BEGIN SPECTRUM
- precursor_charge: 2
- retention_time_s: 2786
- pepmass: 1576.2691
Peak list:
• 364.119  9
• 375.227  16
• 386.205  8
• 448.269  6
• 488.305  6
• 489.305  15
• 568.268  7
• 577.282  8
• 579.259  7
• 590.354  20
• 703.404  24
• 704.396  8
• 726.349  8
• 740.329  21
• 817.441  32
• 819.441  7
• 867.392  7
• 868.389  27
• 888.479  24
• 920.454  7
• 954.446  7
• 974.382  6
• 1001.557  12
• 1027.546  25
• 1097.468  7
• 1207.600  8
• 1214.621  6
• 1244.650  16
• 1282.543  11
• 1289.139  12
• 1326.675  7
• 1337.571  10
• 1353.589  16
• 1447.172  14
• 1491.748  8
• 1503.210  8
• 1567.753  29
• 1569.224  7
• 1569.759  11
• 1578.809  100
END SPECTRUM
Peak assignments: y3 at 375.227 | y4 at 488.305 | y6 at 703.404 | b6 at 740.329 | y7 at 817.441 | b7 at 868.389 | y8 at 888.479 | y9 at 1001.557 | y11 at 1244.650 | b10 at 1282.543 | y12-17 at 1326.675 | b11 at 1353.589 | p-17^2 at 1567.753
ID: GNLEYYQNNWAPMNIVNELANNTLDIK, probable
Modifications: none
Elemental formula: C139H211N37O45S
Calculated mass: 3150.5080 Da
Precursor mass error: +4.9 ppm
Share of listed intensity explained: 41%
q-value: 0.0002
Observed mass: 3150.524 Da

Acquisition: Sample source (organism): Flavobacterium sp. F52. Conditions of this sample: strain: DSM2064 (UW101); material: whole cells; medium: minimal A medium with xyloglucan. Enzymatic digestion was performed using trypsin. Note that the instrument was Orbitrap Fusion.